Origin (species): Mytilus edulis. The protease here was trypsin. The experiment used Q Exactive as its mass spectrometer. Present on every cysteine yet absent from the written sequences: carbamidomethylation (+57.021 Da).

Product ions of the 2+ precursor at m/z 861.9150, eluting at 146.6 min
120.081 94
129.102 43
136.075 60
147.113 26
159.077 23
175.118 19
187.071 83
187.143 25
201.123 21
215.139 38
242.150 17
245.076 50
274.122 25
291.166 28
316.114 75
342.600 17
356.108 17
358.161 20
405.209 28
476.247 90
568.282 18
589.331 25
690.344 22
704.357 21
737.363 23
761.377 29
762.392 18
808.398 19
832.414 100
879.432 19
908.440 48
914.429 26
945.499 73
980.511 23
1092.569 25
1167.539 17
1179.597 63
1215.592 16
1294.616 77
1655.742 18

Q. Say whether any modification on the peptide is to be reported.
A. No.

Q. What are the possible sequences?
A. {"ADELDSFINEIANSGK": 0.99}

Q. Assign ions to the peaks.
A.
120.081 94 Imm-F
129.102 43 y1-H2O
136.075 60 none
147.113 26 y1
159.077 23 a2
175.118 19 none
187.071 83 b2
187.143 25 none
201.123 21 none
215.139 38 none
242.150 17 none
245.076 50 int(DE)
274.122 25 none
291.166 28 y3
316.114 75 b3
342.600 17 none
356.108 17 none
358.161 20 int(DEL)
405.209 28 y4
476.247 90 y5
568.282 18 none
589.331 25 y6
690.344 22 none
704.357 21 y13^2
737.363 23 none
761.377 29 none
762.392 18 none
808.398 19 none
832.414 100 y8
879.432 19 none
908.440 48 none
914.429 26 none
945.499 73 y9
980.511 23 none
1092.569 25 y10
1167.539 17 none
1179.597 63 y11
1215.592 16 none
1294.616 77 y12
1655.742 18 none